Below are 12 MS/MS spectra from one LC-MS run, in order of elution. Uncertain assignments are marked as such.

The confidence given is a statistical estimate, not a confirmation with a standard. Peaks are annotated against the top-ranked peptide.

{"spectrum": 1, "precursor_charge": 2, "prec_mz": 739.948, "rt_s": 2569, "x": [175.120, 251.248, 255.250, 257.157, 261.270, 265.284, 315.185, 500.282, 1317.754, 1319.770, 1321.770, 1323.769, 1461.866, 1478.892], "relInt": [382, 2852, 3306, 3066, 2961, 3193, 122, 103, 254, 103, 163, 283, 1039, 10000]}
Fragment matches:
m/z 175.120: y1
m/z 257.157: y2-17
m/z 500.282: y4
m/z 1478.892: parent
Sequence: (+304.21)-NQK(+304.21)PEVR (probable, 90%)

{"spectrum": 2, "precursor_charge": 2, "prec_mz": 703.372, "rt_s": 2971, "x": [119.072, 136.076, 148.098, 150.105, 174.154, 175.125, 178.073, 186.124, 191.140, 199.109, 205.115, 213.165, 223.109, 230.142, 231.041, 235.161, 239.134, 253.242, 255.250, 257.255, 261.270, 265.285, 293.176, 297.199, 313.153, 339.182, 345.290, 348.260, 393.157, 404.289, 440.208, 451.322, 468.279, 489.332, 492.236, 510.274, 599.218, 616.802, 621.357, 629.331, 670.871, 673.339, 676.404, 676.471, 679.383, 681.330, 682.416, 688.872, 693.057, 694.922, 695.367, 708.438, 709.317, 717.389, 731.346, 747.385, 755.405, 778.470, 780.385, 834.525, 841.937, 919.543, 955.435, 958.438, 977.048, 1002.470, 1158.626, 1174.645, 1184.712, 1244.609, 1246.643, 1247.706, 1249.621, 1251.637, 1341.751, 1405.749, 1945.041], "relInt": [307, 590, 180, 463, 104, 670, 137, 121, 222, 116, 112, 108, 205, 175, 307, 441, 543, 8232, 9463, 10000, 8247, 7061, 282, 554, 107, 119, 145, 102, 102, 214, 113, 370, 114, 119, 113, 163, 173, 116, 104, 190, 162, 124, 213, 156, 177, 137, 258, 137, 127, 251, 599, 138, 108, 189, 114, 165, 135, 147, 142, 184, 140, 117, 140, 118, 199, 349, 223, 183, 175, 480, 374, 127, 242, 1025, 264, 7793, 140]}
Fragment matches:
m/z 404.289: b1
m/z 451.322: y1
m/z 755.405: y4
m/z 955.435: b6
m/z 1002.470: y6
m/z 1405.749: parent
Sequence: (+304.21)-VSC(+57.02)SGC(+57.02)K(+304.21) (probable, 85%)

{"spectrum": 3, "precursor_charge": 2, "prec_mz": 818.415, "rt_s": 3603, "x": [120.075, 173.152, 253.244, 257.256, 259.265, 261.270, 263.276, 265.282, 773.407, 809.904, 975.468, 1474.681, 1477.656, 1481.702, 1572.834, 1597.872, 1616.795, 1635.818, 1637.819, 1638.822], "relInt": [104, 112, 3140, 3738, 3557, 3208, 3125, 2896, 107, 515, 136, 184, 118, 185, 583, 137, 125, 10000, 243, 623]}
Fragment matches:
m/z 809.904: parent-17(2+)
m/z 975.468: y5
m/z 1635.818: parent
Sequence: (+304.21)-NNQGC(+57.02)FC(+57.02)K(+304.21) (possible, 60%)

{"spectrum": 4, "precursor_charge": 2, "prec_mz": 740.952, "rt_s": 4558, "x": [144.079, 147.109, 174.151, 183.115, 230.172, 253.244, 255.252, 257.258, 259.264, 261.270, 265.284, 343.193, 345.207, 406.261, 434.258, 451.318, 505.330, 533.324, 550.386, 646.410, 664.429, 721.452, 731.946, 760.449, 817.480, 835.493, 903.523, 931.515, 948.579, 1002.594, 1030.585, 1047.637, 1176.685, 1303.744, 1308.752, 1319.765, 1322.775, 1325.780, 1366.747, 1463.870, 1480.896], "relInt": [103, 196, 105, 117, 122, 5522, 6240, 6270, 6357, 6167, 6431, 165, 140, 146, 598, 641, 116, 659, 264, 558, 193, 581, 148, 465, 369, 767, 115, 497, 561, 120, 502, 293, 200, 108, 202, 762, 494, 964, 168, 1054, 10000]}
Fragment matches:
m/z 406.261: a1
m/z 434.258: b1
m/z 451.318: y1
m/z 505.330: a2
m/z 533.324: b2
m/z 550.386: y2
m/z 646.410: b3
m/z 664.429: y3
m/z 721.452: y4
m/z 731.946: parent-18(2+)
m/z 760.449: b4
m/z 817.480: b5
m/z 835.493: y5
m/z 903.523: a6
m/z 931.515: b6
m/z 948.579: y6
m/z 1002.594: a7
m/z 1030.585: b7
m/z 1047.637: y7
m/z 1480.896: parent
Sequence: (+304.21)-EVINGNVK(+304.21) (probable, 90%)

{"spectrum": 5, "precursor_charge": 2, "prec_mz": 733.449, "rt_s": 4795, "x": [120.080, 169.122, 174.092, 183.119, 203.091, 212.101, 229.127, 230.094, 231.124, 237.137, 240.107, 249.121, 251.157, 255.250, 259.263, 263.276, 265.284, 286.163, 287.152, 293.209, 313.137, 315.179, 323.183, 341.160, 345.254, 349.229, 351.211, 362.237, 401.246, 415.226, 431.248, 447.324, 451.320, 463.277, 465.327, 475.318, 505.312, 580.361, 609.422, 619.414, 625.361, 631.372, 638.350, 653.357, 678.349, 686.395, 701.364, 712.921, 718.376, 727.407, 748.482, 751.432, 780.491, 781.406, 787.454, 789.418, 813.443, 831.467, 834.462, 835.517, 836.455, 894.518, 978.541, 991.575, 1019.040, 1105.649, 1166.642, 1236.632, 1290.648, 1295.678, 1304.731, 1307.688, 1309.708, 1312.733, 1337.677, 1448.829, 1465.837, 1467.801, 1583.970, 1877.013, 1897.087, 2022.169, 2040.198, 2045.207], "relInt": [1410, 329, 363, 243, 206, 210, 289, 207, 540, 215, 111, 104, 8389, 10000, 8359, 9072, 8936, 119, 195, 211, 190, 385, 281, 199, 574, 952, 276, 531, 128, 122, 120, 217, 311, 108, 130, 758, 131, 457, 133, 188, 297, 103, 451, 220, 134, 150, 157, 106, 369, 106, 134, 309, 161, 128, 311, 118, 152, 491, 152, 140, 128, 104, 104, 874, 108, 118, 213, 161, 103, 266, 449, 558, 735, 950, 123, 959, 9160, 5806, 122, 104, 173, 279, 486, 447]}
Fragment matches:
m/z 362.237: b1
m/z 447.324: a2
m/z 451.320: y1
m/z 475.318: b2
m/z 580.361: y2
m/z 780.491: y4
m/z 787.454: b5
m/z 894.518: y5
m/z 991.575: y6
Sequence: (+304.21)-GIPNTVEK(+304.21) (probable, 90%)

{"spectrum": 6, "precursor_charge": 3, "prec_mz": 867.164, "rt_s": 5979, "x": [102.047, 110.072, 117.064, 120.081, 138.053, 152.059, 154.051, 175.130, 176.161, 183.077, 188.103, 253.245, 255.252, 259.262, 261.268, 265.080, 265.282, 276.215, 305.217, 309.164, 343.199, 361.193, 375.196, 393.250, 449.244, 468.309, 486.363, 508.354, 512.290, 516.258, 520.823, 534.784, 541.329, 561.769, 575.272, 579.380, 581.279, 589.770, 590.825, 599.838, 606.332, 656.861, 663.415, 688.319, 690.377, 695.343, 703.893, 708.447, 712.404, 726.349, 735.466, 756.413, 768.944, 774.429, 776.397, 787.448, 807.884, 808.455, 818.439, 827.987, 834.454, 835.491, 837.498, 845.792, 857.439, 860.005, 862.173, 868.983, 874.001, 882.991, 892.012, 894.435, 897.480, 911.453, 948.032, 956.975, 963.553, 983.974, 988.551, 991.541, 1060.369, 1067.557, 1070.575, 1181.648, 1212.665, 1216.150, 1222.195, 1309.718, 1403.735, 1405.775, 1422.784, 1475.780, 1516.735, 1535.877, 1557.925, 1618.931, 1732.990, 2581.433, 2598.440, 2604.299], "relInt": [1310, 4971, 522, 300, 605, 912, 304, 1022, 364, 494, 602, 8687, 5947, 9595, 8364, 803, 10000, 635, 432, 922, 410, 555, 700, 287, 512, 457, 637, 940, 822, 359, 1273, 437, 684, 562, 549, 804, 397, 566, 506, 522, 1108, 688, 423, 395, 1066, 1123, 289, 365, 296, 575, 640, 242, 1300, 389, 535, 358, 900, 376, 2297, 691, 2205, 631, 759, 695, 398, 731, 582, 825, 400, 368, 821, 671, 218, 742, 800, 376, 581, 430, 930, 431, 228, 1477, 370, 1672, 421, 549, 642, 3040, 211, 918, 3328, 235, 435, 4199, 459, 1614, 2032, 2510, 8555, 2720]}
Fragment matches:
m/z 110.072: imm. H
m/z 534.784: b6(2+)
m/z 579.380: y3
m/z 690.377: b3
m/z 818.439: b4
m/z 835.491: y5
m/z 874.001: b12-18(2+)
m/z 882.991: b12(2+)
m/z 963.553: y6
m/z 1181.648: b7
m/z 1309.718: b8
m/z 1405.775: b9-17
m/z 1422.784: b9
m/z 1535.877: b10
m/z 1618.931: b11-18
Sequence: (+304.21)-QQEQLHLQILTQQQAGK(+304.21) (confident, 99%)

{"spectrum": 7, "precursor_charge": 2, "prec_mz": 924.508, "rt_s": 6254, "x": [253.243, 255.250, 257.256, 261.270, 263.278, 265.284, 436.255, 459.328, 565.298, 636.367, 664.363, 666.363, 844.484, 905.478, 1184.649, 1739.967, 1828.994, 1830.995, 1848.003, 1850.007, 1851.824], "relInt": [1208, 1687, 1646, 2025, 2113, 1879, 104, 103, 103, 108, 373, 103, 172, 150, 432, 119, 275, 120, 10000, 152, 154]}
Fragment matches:
m/z 436.255: b1
m/z 565.298: b2
m/z 636.367: a3
m/z 664.363: b3
m/z 844.484: y4
m/z 905.478: b6
m/z 1184.649: y8
m/z 1848.003: parent
Sequence: (+304.21)-MEVPGSVTEYK(+304.21) (probable, 90%)

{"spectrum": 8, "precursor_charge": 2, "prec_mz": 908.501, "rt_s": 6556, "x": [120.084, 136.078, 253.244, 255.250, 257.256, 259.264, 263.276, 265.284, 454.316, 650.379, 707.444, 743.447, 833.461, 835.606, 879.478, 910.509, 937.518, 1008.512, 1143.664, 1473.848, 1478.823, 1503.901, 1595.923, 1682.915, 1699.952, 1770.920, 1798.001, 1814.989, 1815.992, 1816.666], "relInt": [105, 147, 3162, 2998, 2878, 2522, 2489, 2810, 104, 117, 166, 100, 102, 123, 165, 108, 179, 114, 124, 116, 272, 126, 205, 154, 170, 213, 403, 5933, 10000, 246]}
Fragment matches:
m/z 707.444: y4
m/z 879.478: b5
m/z 937.518: y6
m/z 1008.512: b6
m/z 1815.992: parent
Sequence: (+304.21)-LAC(+57.02)MVETAQGK(+304.21) (probable, 90%)

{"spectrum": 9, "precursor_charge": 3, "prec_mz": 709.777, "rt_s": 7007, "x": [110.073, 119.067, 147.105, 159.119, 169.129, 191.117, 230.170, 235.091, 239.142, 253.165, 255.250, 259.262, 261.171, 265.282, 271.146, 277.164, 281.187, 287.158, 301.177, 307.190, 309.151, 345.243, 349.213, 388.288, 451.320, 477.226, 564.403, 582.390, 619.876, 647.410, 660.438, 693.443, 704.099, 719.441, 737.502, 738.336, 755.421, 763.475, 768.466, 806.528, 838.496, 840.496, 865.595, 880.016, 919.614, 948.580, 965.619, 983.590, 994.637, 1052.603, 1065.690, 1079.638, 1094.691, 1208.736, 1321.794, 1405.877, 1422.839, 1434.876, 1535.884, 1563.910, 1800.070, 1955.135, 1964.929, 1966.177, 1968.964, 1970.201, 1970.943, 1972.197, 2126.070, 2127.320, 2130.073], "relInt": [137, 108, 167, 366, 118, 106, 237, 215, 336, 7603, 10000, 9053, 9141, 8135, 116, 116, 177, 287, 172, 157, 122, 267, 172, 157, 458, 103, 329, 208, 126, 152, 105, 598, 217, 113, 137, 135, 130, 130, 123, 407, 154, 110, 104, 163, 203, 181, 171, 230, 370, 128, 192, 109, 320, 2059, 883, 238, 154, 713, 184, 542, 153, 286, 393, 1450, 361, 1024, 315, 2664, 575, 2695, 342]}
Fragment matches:
m/z 451.320: y1
m/z 564.403: y2
m/z 693.443: y3
m/z 704.099: parent-17(3+)
m/z 806.528: y4
m/z 919.614: y5
m/z 1321.794: b6
m/z 1434.876: b7
m/z 1563.910: b8
m/z 2127.320: parent
Sequence: (+304.21)-K(+304.21)QEVDILELK(+304.21) (probable, 90%)

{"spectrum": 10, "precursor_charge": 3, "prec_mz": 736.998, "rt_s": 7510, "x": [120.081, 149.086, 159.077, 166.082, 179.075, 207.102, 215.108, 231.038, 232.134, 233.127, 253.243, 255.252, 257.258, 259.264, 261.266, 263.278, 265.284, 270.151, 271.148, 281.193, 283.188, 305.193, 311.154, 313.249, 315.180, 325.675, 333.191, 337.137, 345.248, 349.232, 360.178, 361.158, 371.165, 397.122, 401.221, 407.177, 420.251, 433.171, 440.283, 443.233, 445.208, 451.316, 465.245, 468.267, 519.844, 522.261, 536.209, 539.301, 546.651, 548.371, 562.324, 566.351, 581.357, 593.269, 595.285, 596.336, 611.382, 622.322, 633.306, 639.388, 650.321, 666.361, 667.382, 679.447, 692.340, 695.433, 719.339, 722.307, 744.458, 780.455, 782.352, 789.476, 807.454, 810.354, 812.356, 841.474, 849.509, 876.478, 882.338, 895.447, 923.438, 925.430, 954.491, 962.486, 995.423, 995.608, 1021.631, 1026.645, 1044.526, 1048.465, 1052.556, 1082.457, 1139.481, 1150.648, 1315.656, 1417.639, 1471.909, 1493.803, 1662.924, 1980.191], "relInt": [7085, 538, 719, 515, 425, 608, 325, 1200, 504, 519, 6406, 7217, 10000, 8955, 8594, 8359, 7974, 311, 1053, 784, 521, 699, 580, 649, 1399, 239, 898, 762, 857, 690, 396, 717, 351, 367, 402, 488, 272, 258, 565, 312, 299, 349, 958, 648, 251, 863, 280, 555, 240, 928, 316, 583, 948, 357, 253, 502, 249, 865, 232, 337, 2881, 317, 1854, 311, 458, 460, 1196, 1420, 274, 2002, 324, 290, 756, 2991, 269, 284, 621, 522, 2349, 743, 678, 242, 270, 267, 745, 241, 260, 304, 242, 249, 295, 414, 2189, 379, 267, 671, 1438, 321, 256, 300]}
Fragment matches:
m/z 120.081: imm. F
m/z 315.180: y3-18
m/z 333.191: y3
m/z 445.208: y4-17
m/z 465.245: b1
m/z 522.261: b2
m/z 593.269: y5
m/z 622.322: a3
m/z 633.306: b3-17
m/z 650.321: b3
m/z 722.307: y6
m/z 810.354: b4
m/z 882.338: y7
m/z 895.447: a5
m/z 923.438: b5
m/z 995.423: y8
m/z 1082.457: y9
m/z 1139.481: y10
Sequence: (+304.21)-C(+57.02)GQC(+57.02)LFGSLC(+57.02)EMETGR (confident, 99%)

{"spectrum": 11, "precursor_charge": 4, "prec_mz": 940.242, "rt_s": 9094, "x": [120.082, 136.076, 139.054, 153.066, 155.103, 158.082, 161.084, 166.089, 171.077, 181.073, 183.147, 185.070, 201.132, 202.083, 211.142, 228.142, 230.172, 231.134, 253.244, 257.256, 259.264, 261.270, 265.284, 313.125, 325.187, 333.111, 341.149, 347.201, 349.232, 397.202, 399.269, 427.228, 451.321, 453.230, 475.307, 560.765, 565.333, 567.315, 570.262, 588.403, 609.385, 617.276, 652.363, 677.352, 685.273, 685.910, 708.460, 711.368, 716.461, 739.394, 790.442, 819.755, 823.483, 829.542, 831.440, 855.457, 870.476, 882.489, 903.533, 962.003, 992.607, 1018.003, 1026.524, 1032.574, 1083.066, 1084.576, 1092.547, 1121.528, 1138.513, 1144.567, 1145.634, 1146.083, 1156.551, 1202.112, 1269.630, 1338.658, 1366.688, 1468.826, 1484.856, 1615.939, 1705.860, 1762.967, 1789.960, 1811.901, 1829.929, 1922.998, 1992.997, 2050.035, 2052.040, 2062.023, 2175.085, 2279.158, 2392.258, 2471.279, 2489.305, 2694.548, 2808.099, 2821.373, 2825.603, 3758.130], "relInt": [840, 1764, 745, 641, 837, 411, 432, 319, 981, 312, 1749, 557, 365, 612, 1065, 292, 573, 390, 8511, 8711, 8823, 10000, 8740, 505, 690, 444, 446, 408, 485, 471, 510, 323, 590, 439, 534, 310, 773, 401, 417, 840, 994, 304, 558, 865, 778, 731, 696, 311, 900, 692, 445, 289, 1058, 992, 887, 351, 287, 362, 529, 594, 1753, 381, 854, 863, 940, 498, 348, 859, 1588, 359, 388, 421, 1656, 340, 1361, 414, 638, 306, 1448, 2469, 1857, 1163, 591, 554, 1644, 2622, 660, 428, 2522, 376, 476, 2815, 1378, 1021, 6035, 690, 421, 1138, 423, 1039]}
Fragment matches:
m/z 120.082: imm. F
m/z 325.187: int. PLN
m/z 451.321: y1
m/z 565.333: b2
m/z 567.315: int. PLNIE
m/z 609.385: y3
m/z 652.363: b3
m/z 685.910: y7(2+)
m/z 708.460: y4
m/z 739.394: b4
m/z 823.483: y5
m/z 962.003: y11(2+)
m/z 1018.003: y12-17(2+)
m/z 1026.524: y12(2+)
m/z 1083.066: y13(2+)
m/z 1092.547: b8-64
m/z 1156.551: b8
m/z 1269.630: b9
m/z 1366.688: b10
m/z 1484.856: y8
m/z 1762.967: y10
m/z 1922.998: y11
m/z 2052.040: y12
m/z 2279.158: y14
m/z 2392.258: y15
m/z 2471.279: y16-18
m/z 2489.305: y16
Sequence: (+304.21)-LM(+15.99)SSNSTDLPLNIEC(+57.02)FMNDK(+304.21)DVSAK(+304.21) (confident, 99%)
Apparently also in the isolation window: (+304.21)-AVLQLYPENSEQLELITTQATR (3+, m/z 941.18): b3 588.403, b4 716.461, y7 790.442, b5 829.542, y8 903.533, b6 992.607, y9 1032.574, b13 1789.960, y16 1829.929, y17 1992.997

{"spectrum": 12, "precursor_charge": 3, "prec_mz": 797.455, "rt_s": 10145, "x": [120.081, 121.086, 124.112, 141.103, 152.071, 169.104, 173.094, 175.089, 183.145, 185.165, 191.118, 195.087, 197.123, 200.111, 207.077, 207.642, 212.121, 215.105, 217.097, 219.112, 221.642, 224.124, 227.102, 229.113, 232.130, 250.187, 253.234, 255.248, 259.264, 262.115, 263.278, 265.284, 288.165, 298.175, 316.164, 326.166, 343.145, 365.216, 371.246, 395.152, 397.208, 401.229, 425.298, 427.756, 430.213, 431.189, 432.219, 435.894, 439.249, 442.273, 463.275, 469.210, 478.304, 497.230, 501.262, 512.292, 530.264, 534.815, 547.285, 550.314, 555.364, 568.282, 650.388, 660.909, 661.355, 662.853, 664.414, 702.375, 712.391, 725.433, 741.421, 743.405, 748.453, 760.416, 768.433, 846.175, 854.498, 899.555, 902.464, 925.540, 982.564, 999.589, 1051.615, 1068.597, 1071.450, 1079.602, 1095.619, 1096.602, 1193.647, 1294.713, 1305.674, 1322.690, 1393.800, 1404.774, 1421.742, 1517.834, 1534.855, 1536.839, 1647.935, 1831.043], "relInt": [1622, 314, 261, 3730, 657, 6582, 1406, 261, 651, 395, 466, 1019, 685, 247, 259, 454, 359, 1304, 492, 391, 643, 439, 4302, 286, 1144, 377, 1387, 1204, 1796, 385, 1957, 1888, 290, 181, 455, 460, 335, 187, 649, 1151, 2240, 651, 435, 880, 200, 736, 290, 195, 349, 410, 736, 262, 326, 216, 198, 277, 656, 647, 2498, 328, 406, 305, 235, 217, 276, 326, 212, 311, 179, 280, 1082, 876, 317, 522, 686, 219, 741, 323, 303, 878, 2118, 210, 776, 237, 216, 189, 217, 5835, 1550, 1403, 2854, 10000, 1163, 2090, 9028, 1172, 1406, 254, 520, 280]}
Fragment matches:
m/z 427.756: b7(2+)
m/z 463.275: b8(2+)
m/z 660.909: b12-17(2+)
m/z 741.421: b6
m/z 760.416: y14-17(2+)
m/z 854.498: b7
m/z 925.540: b8
m/z 1051.615: b19(2+)
Sequence: (+42.01)-RLGLC(+57.02)VLALVLSWTHLAVGNR (possible, 45%)

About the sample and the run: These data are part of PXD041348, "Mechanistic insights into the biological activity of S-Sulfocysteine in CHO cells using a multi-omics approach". The biological material was derived from Cricetulus griseus. Recorded for this sample: run type: fraction series; strain: CHO-K1 GS; material: cells; extract: tryptic peptides, high pH reversed-phase fraction; fraction: fraction 3. Proteins were subjected to digestion with trypsin. The peptides were measured on timsTOF Pro.